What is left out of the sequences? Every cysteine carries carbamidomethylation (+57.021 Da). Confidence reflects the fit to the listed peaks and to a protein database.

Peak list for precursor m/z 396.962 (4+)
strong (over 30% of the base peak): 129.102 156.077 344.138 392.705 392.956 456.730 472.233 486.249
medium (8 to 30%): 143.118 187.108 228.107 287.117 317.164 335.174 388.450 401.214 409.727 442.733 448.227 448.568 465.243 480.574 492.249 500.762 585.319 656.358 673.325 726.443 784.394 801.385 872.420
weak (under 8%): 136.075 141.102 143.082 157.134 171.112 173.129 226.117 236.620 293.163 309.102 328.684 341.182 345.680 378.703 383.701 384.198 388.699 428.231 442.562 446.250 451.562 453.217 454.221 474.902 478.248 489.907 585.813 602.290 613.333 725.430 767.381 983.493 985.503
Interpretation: KNTRETAQAIKGMH
Reliability: almost certain
Lower-ranked matches: none
PTMs: none; Share of listed intensity explained: 51%; Bond coverage: 9 of 13; Measured neutral mass: 1583.819 Da; Cleavage: one end was not made by the enzyme; Order not shown by the fragments: N2-T6
Assigned peaks:
y1	156.077
b2-NH3	226.117
y4-NH3(2+)	228.107
y4(2+)	236.620
y2	287.117
y5(2+)	293.163
int. KGM	317.164
y6(2+)	328.684
y3	344.138
y7-NH3(2+)	384.198
b7(2+)	401.214
y8(2+)	428.231
y4-H2O	454.221
b8-NH3(2+)	456.730
b8(2+)	465.243
y4	472.233
y13(3+)	486.249
b9-NH3(2+)	492.249
b9(2+)	500.762
y5	585.319
y6	656.358
y7-NH3	767.381
b7-NH3	784.394
b9-NH3	983.493

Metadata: Taxonomy: Homo sapiens. Experimental condition: strain: HEK 293T; extract: chymotrypsin digest. enzyme=chymotrypsin. Run on Q Exactive, fragmented with HCD.